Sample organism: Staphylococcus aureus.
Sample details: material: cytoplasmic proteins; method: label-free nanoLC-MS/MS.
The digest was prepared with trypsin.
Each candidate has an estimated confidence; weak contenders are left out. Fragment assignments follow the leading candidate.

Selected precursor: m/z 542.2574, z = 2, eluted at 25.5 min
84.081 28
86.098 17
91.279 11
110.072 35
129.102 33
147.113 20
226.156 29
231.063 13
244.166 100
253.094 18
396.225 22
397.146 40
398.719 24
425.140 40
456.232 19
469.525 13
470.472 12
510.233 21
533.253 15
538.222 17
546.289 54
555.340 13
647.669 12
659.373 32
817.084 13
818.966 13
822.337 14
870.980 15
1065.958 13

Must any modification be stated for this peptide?
None to report.

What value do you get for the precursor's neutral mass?
Subtract 1.00728 from the m/z and multiply the result by 2: 1082.500 Da.

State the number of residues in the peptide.
Peptide length = 10 residues.

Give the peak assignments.
y1 +K = 147.113 | y2 +P = 244.166 | y5 +SNT = 546.289 | y6 +I = 659.373 | y7++ +H = 398.719 | y8++ +D = 456.232 | b4 = 425.140 | b5 +I = 538.222 | y1-H2O = 129.102 | y2-H2O = 226.156 | b8-H2O = 822.337 | a4 = 397.146 | a5 = 510.233 | prec-H2O++ = 533.253 | internal DD = 231.063 | internal DH = 253.094 | immonium K-NH3 = 84.081 | immonium L/I = 86.098 | immonium H = 110.072

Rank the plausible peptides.
GDDHISNTPK
ID confidence: 99%

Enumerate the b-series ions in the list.
b4 and b5.

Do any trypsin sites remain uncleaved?
No site was missed.

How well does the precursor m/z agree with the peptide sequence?
Since the calculated m/z is 542.2569, the error works out to +0.9 ppm.

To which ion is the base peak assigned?
The identity of the m/z 244.166 peak is y2: the last 2 residues (PK), charge 1+.